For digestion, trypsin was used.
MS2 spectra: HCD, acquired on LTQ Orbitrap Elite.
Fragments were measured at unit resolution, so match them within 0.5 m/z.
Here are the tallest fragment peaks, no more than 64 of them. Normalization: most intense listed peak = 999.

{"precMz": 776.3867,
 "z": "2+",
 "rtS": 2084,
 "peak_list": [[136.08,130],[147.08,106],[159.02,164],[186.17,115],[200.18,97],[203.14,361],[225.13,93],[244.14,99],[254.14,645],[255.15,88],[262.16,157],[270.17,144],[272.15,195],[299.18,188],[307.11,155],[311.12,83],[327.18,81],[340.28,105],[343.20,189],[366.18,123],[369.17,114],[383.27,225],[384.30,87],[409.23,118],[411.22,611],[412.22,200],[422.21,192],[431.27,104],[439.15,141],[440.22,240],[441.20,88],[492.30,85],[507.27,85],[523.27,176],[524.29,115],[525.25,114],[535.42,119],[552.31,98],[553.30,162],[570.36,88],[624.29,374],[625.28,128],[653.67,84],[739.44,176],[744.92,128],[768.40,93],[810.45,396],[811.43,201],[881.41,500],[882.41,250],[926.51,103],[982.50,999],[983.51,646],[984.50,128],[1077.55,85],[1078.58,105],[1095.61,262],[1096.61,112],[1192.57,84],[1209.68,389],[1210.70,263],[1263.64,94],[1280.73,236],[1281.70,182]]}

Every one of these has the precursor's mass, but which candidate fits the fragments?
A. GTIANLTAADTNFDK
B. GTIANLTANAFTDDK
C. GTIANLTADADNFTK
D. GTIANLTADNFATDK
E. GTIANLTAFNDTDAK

A
Matched b and y fragment ions: 17 for A, 14 for B, 13 for C, 13 for D and 12 for E.

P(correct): 0.99
Labelled peaks:
147.08 y1
159.02 b2
244.14 a3 or y2-18
254.14 b3-18
262.16 y2
272.15 b3
343.20 b4
409.23 y3
440.22 b5-17
441.20 b5-17 M+1
523.27 y4
552.31 b6-18
553.30 b6-17
570.36 b6
624.29 y5
625.28 y5 M+1
739.44 y6
810.45 y7
811.43 y7 M+1
881.41 y8
882.41 y8 M+1
982.50 y9
983.51 y9 M+1
1077.55 y10-18
1078.58 y10-17
1095.61 y10
1096.61 y10 M+1
1192.57 y11-17
1209.68 y11
1210.70 y11 M+1
1263.64 y12-17
1280.73 y12
1281.70 y12 M+1